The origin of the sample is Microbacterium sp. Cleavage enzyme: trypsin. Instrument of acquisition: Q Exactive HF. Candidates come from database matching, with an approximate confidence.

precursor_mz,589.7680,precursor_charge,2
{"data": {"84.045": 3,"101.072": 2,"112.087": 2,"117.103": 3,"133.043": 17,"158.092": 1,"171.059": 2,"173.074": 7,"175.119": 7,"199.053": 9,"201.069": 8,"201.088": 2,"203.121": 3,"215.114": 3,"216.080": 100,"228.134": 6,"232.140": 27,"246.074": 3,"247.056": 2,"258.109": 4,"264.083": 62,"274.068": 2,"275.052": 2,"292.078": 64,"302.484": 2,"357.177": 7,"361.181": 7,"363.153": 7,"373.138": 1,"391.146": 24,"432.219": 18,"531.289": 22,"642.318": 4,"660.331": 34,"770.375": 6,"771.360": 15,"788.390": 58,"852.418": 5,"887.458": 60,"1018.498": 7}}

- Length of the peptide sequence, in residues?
  The peptide has 10 residues.

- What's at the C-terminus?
  Arginine [R].

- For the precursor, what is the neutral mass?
  1177.521 Da, where the mass equals 2 times (m/z − 1.00728).

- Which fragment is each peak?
  292.08 (b2+), 264.08 (a2+), 887.46 (y8+), 788.39 (y7+), 660.33 (y6+), 232.14 (y2+), 391.15 (b3+), 531.29 (y5+), 432.22 (y4+), 133.04 (a1+), 771.36 (y7-NH3+), 363.15 (a3+), 361.18 (y3+), 1018.50 (y9+), 357.18 (internal VQE), 175.12 (y1+), 770.38 (y7-H2O+), 228.13 (internal VQ), 642.32 (y6-H2O+), 258.11 (internal QE), 84.05 (immonium E-H2O), 215.11 (y2-NH3+), 101.07 (immonium Q), 274.07 (b2-H2O+), 112.09 (immonium R-NH3), 201.09 (internal AE), 158.09 (y1-NH3+), 373.14 (b3-H2O+)

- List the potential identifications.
  C[Carbamidomethyl]MVQEVAEGR
ID confidence: secure, 99%

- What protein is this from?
  Succinate dehydrogenase flavoprotein subunit (NS220_07595, A0A147EXT3, Microbacterium testaceum), residues 307 to 316; number of other genes with the same peptide: 3.

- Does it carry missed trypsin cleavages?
  Zero missed sites.